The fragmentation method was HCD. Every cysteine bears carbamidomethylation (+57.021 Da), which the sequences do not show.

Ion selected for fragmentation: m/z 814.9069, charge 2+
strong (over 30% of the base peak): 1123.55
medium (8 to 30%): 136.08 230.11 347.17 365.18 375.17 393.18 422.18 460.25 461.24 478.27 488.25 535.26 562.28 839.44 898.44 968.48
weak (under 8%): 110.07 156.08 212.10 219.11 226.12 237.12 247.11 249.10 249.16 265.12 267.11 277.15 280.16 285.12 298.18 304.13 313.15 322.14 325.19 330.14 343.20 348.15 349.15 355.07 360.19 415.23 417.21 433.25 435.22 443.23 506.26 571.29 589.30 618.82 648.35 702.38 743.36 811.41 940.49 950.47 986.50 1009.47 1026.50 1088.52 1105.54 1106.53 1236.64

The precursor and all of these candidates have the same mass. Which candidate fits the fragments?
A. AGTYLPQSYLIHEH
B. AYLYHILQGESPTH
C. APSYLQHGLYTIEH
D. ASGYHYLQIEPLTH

AGTYLPQSYLIHEH, choice A. For the b and y ions, the match counts are 15 for A, 1 for B, 2 for C and 1 for D.

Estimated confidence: 99%
Fragment ions:
- 110.07: immonium H
- 136.08: immonium Y
- 156.08: y1
- 212.10: b3-H2O
- 226.12: internal PQ
- 230.11: b3
- 237.12: internal TY-CO
- 247.11: internal TY-H2O
- 249.16: internal YL-CO
- 265.12: internal TY
- 267.11: y2-H2O
- 277.15: internal YL
- 285.12: y2
- 304.13: internal GTY-H2O
- 313.15: internal PQS
- 322.14: internal GTY
- 365.18: a4
- 375.17: b4-H2O
- 393.18: b4
- 422.18: y3
- 435.22: internal GTYL
- 478.27: a5
- 488.25: b5-H2O
- 506.26: b5
- 535.26: y4
- 562.28: y9++
- 589.30: internal PQSYL
- 618.82: y10++
- 648.35: y5
- 702.38: internal PQSYLI
- 811.41: y6
- 898.44: y7
- 1009.47: y8-NH3
- 1026.50: y8
- 1105.54: y9-H2O
- 1106.53: y9-NH3
- 1123.55: y9
- 1236.64: y10